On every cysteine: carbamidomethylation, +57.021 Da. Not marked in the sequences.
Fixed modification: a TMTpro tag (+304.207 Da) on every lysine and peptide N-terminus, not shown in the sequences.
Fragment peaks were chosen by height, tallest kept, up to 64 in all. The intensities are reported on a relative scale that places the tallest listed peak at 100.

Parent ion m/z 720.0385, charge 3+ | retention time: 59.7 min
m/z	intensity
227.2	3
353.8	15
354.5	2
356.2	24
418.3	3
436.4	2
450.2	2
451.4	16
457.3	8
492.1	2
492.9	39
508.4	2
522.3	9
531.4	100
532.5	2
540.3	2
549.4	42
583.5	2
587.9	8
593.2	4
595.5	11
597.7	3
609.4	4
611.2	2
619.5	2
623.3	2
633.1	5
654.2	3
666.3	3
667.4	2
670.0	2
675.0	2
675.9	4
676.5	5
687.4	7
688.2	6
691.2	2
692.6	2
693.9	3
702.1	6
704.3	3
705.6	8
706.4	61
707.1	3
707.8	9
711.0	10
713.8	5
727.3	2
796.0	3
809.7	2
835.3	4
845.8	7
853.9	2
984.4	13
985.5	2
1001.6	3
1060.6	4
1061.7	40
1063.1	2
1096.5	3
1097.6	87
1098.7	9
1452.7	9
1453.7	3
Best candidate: M[Oxidation]MGSADALPEEPSAK
Confidence: 0.60
Lower-ranked matches: MM[Oxidation]GSADALPEEPSAK [0.35]
Source protein: Ubiquitin carboxyl-terminal hydrolase 14 (USP14, P54578)
Protein's organism: Homo sapiens
Measured neutral mass: 2157.094 Da
What each peak is for the leading candidate:
227.2	3	?
353.8	15	y4²⁺
354.5	2	?
356.2	24	?
418.3	3	y5²⁺
436.4	2	?
450.2	2	?
451.4	16	y1
457.3	8	?
492.1	2	?
492.9	39	b7²⁺
508.4	2	?
522.3	9	y2
531.4	100	y7²⁺
532.5	2	?
540.3	2	b8-H2O²⁺
549.4	42	b8²⁺
583.5	2	?
587.9	8	y8²⁺
593.2	4	?
595.5	11	?
597.7	3	b9²⁺
609.4	4	y3
611.2	2	?
619.5	2	?
623.3	2	?
633.1	5	?
654.2	3	?
666.3	3	?
667.4	2	?
670.0	2	?
675.0	2	?
675.9	4	?
676.5	5	?
687.4	7	?
688.2	6	?
691.2	2	?
692.6	2	?
693.9	3	?
702.1	6	?
704.3	3	?
705.6	8	?
706.4	61	y4
707.1	3	?
707.8	9	y11-H2O²⁺ or y11-NH3²⁺
711.0	10	?
713.8	5	?
727.3	2	b4
796.0	3	?
809.7	2	?
835.3	4	y5
845.8	7	?
853.9	2	y14²⁺
984.4	13	b7
985.5	2	b7 iso1
1001.6	3	?
1060.6	4	?
1061.7	40	y7
1063.1	2	?
1096.5	3	?
1097.6	87	b8
1098.7	9	b8 iso1
1452.7	9	b11
1453.7	3	b11 iso1

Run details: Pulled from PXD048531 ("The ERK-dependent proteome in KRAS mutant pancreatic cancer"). Taxonomy: Homo sapiens. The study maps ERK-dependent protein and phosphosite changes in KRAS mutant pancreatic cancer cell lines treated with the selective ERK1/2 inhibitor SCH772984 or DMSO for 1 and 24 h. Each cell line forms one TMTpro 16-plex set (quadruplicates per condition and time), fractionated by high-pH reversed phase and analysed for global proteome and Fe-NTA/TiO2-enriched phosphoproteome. Conditions of this sample: material: cultured cells; health: pancreatic ductal adenocarcinoma (KRAS mutant); extract: total peptides (global proteome); multiplexed conditions: SCH772984 1 uM vs vehicle (DMSO), 1 h and 24 h; fraction: 16. Proteins were subjected to digestion with trypsin. Acquisition: CID on Orbitrap Fusion Lumos. MS2 resolution: low (0.5 m/z tolerance).